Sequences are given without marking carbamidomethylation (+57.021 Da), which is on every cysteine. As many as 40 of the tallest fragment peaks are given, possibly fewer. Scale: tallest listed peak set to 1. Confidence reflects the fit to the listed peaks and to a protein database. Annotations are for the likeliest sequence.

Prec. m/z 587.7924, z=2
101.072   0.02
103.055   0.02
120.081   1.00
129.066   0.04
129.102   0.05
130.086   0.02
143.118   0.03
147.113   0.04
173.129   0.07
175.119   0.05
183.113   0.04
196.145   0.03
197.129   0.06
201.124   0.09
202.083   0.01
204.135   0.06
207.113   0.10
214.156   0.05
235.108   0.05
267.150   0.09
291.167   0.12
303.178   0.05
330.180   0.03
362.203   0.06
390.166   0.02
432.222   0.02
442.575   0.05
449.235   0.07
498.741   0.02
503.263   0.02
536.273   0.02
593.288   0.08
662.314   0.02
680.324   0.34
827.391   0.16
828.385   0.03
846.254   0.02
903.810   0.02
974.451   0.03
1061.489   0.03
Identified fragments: 120.081 -> Imm-F; 129.102 -> y1-H2O; 130.086 -> y1-NH3; 147.113 -> y1; 173.129 -> a2; 183.113 -> b2-H2O; 201.124 -> b2; 204.135 -> y2; 207.113 -> internal SF-CO; 235.108 -> internal SF; 291.167 -> y3; 330.180 -> b3-H2O; 362.203 -> y4; 449.235 -> y5; 536.273 -> y6; 593.288 -> y7; 662.314 -> y8-H2O; 680.324 -> y8; 827.391 -> y9; 974.451 -> y10; 1061.489 -> y11
Possible identities:
- LSFFSGSSASGK - 99%
Modified residues: none
Matched intensity: 79%
Protein match: ABC transmembrane type-1 domain-containing protein (HMPREF9195_00151, A0AA87NP25)
Protein positions: 36-47

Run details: Conditions of this sample: material: cell pellet. Proteins were digested with trypsin. Acquisition instrument: Q Exactive.